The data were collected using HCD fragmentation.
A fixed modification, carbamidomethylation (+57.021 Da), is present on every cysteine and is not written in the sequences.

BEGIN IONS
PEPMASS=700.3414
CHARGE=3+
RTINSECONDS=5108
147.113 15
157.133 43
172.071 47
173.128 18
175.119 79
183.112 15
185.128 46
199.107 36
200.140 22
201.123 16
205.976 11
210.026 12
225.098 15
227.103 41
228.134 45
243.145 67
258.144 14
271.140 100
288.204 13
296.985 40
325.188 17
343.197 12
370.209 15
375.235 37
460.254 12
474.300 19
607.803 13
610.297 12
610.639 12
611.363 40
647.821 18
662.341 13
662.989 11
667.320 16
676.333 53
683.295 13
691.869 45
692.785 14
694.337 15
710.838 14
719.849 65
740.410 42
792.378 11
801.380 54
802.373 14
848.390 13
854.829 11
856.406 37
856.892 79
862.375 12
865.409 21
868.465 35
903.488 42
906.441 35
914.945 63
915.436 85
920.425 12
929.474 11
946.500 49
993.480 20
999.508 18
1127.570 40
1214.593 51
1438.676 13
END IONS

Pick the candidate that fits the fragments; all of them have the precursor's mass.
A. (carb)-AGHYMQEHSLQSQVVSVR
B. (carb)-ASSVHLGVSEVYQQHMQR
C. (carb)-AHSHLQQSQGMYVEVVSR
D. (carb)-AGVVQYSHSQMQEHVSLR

D, which is (carb)-AGVVQYSHSQMQEHVSLR.

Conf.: confident
Peak assignments: 175.12 -> y1 | 288.20 -> y2 | 375.24 -> y3 | 474.30 -> y4 | 611.36 -> y5 | 740.41 -> y6 | 868.47 -> y7 | 999.51 -> y8 | 1127.57 -> y9 | 1214.59 -> y10 | 607.80 -> y10 2+ | 676.33 -> y11 2+ | 1438.68 -> y12 | 719.85 -> y12 2+ | 801.38 -> y13 2+ | 865.41 -> y14 2+ | 914.95 -> y15 2+ | 610.30 -> y15 3+ | 172.07 -> b2 | 271.14 -> b3 | 370.21 -> b4 | 667.32 -> y11-H2O 2+ | 710.84 -> y12-H2O 2+ | 792.38 -> y13-H2O 2+ | 856.41 -> y14-H2O 2+ | 856.89 -> y14-NH3 2+ | 906.44 -> y15-NH3 2+ | 243.15 -> a3 | 694.34 -> precursor-H2O 3+ | 173.13 -> SL-CO internal | 183.11 -> SL-H2O internal | 200.14 -> VQ-CO internal | 201.12 -> SL internal | 225.10 -> SH internal | 228.13 -> VQ internal